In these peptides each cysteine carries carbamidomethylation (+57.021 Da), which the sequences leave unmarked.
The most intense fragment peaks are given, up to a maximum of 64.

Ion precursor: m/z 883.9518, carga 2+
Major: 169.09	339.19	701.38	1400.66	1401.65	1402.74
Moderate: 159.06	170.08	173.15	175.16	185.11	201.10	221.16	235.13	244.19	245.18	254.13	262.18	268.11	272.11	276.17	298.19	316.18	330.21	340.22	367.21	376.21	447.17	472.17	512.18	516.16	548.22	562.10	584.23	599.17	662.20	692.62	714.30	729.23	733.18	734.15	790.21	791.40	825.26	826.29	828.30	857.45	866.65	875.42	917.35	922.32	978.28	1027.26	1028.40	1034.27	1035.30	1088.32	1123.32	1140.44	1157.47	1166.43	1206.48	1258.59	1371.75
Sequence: LGPVPFEGLEESPNGPK, 0.90
Backbone bonds with an ion: 7 of 16; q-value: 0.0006; Source protein: Melanoma-associated antigen E1 (MAGEE1, Q9HCI5); Observed mass: 1765.889 Da
Peak annotations: y2 244.19 | b3 268.11 | a4 339.19 | b4 367.21 | y5 512.18 | y6 599.17 | y8 857.45 | y10 1027.26 | y13 1400.66

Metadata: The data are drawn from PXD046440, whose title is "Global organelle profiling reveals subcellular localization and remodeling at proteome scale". The study covers Homo sapiens and Human coronavirus OC43. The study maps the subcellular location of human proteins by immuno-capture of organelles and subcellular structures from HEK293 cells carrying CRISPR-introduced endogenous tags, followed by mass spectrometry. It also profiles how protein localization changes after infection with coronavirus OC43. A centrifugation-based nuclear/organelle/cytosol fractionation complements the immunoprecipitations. Recorded for this sample: strain: HEK293; material: cells. Enzyme: trypsin. MS/MS on Orbitrap Fusion Lumos, fragmentation by HCD. Fragment tolerance: 0.5 m/z.